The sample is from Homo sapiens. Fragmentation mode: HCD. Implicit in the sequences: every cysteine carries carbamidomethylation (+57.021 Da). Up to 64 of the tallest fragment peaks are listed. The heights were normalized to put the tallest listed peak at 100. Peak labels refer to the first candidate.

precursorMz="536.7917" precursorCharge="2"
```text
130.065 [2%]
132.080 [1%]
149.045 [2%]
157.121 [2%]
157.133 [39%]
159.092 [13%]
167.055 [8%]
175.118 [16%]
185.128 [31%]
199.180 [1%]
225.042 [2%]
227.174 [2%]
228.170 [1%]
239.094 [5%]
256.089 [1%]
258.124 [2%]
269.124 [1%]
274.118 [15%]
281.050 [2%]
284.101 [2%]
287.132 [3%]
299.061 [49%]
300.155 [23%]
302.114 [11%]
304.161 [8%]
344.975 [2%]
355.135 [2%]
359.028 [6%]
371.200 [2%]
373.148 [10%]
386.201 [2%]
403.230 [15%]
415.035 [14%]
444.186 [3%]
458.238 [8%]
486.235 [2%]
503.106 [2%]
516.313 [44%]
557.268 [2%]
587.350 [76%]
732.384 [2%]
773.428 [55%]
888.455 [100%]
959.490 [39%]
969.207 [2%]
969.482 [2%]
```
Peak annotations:
175.12  y1
304.16  y2
403.23  y3
516.31  y4
587.35  y5
773.43  y6
888.46  y7
959.49  y8
185.13  b2
300.16  b3
486.24  b4
557.27  b5
287.13  y2-NH3
386.20  y3-NH3
157.13  a2
458.24  a4
258.12  internal WA
274.12  internal DW-CO
302.11  internal DW
373.15  internal ADW
444.19  internal ADWA
159.09  imm W
First choice: LADWALVER
Posterior probability: 99%
Elemental formula: C49H77N13O14
Matched intensity: 82%
Source protein: Fibronectin type III domain-containing protein 11 (FNDC11, Q9BVV2)
Taxon: Homo sapiens
Observed mass: 1071.569 Da
Order taken from the database: none